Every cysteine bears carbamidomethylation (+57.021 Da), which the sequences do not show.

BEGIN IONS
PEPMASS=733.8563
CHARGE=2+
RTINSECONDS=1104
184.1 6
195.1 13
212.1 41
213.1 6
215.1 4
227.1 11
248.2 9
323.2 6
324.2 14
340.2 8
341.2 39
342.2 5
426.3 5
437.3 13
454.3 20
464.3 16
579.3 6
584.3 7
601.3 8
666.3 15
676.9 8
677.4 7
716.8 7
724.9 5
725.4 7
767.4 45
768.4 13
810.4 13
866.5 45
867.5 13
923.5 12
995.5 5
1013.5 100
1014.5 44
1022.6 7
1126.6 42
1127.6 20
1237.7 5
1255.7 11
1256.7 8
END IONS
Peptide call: NPEIFVTSDSETK
Est. probability: 0.99
Mods: none
Cleavages seen: 10 of 12
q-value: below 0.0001
Source protein: Uncharacterized protein (Nmar_0999, A9A3G3)
Location: 110-122
Measured neutral mass: 1465.698 Da
Residues whose order the peaks leave open: S10-E11, T12-K13
Assigned peaks:
ion	m/z
y2	248.2
y4	464.3
y5	579.3
y6	666.3
y7	767.4
y8	866.5
y9	1013.5
y10	1126.6
y11	1255.7
y12^2	676.9
b2	212.1
b3	341.2
b4	454.3
b5	601.3
y9-H2O	995.5
y11-H2O	1237.7
b2-NH3	195.1
b3-H2O	323.2
b3-NH3	324.2
b4-NH3	437.3
b5-NH3	584.3
a2	184.1
a4	426.3
parent-H2O^2	724.9
y7 M+1	768.4
y8 M+1	867.5
y9 M+1	1014.5
y10 M+1	1127.6
y11 M+1	1256.7

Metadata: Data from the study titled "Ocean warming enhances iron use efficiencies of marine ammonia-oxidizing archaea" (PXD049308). Biological source: Nitrosopumilus maritimus SCM1. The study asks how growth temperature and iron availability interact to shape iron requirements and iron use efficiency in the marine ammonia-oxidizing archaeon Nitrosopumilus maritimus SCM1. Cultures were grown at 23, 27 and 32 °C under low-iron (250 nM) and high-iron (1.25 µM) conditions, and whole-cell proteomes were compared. Sample conditions: strain: SCM1; material: whole cells; medium: trace metal clean medium with 1 mM ammonia. Proteolysis: trypsin. Spectra were acquired on Orbitrap Fusion. Fragment m/z values are accurate only to about 0.5.